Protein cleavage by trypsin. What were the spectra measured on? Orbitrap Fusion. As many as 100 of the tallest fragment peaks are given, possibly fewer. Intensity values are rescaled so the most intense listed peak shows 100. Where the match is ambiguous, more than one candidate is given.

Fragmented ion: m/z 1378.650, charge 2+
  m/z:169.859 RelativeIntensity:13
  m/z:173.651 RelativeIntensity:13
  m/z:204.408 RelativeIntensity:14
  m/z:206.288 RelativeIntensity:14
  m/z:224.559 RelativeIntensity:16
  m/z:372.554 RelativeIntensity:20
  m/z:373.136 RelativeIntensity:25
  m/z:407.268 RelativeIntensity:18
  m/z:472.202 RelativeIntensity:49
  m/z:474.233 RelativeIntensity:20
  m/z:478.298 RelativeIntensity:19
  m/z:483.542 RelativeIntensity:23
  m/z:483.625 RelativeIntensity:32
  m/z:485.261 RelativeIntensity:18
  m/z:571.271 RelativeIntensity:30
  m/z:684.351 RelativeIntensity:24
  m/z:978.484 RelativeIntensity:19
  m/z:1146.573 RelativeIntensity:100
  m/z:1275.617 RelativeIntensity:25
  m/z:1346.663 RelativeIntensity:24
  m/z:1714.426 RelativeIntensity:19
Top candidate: DAEGVVLSTFFDEAEPANDEAAAFIK
Assignment confidence: probable
Close rivals: nothing close
PTMs: none; Calculated mass: 2755.2865 Da; Share of listed intensity explained: 62%; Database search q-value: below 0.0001; Source protein: ABC transporter substrate-binding protein (WMQ36_23140, A0ABV1DDN5); Order taken from the database: D1-G4, S8-E13, P16-A17, N18-A22, F24-K26
Marked peaks: 373.136 [b(4)+], 407.268 [y(3)+], 472.202 [b(5)+], 478.298 [y(4)+], 571.271 [b(6)+], 684.351 [b(7)+], 978.484 [y(9)+], 1146.573 [y(11)+], 1275.617 [y(12)+], 1346.663 [y(13)+]